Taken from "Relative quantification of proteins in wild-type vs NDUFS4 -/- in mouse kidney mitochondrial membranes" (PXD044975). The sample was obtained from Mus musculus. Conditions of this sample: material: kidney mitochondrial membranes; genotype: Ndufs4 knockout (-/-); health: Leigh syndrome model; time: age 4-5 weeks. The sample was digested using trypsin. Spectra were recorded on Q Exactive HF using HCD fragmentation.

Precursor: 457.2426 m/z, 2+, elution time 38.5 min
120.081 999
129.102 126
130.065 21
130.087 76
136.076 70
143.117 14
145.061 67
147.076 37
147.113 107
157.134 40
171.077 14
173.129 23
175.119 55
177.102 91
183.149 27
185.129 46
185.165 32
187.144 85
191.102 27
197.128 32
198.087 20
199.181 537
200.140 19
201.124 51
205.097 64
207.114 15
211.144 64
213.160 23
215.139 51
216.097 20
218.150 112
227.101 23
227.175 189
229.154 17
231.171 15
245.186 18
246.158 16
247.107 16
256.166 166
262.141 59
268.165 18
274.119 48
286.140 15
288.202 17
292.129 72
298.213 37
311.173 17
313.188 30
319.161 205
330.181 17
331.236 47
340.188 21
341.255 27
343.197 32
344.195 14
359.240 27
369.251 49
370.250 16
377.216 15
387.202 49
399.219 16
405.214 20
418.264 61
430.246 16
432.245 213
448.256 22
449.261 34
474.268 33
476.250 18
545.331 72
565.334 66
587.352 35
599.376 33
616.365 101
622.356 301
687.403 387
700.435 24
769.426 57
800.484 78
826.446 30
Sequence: SGFGFSLAK (99%)
Modifications: none
Formula: C43H64N10O12
Monoisotopic mass: 912.4705 Da
Error: +0.1 ppm
Intensity explained: 38%
Bonds covered: 8 of 8
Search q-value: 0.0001
From protein: D-beta-hydroxybutyrate dehydrogenase, mitochondrial (Bdh1, Q80XN0)
Observed mass: 912.471 Da
Cleavage: one end was not made by the enzyme
Residues whose order the peaks leave open: none
Fragment assignments:
147.113,y1
218.150,y2
331.236,y3
418.264,y4
565.334,y5
622.356,y6
769.426,y7
826.446,y8
145.061,b2
292.129,b3
129.102,y1-18
130.087,y1-17
200.140,y2-18
201.124,y2-17
405.214,y8-17^2+
274.119,b3-18
120.081,imm F